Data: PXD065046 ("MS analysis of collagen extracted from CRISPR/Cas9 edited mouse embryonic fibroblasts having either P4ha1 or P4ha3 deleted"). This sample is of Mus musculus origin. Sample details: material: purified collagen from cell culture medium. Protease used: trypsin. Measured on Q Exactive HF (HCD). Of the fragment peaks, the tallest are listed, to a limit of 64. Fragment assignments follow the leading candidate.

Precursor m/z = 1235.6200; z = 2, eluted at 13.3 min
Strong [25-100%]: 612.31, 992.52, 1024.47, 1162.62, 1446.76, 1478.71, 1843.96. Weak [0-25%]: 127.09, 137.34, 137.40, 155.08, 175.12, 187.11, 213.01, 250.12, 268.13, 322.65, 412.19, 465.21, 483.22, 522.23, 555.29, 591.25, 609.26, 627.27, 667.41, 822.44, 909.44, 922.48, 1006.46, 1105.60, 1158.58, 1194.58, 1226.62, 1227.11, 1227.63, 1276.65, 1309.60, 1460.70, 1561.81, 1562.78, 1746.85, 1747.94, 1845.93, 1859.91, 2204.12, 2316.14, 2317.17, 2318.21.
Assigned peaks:
175.12 → y1 +R
555.29 → y5
612.31 → y6 +G
822.44 → y8 +PI
992.52 → y10 +P(ox)G
1105.60 → y11 +L
1162.62 → y12 +G
1276.65 → y13 +N
1446.76 → y15 +GL
1561.81 → y16 +D
1843.96 → y19 +PGK
922.48 → y19^2+
2316.14 → y25
1158.58 → y25^2+
155.08 → b2 +GP
268.13 → b3 +P(ox)
412.19 → b5 +GS
483.22 → b6 +A
627.27 → b8 +GS
909.44 → b11 +PGK
1024.47 → b12 +D
1194.58 → b14 +GL
1478.71 → b17 +NGL
250.12 → b3-18
465.21 → b6-18
522.23 → b7-18
609.26 → b8-18
1006.46 → b12-18
1460.70 → b17-18
127.09 → a2
1226.62 → precursor-18^2+
1227.11 → precursor-17^2+
1227.63 → precursor-17^2+ isotope
2317.17 → y25 isotope
2318.21 → y25 2nd isotope
Hits: {"GPP(ox)GSAGSPGKDGLNGLP(ox)GPIGP(ox)P(ox)GPR": "35%", "GPP(ox)GSAGSPGKDGLNGLP(ox)GPIGPP(ox)GP(ox)R": "35%"}
These differ only in where the modification sits.
Measured neutral mass: 2469.225 Da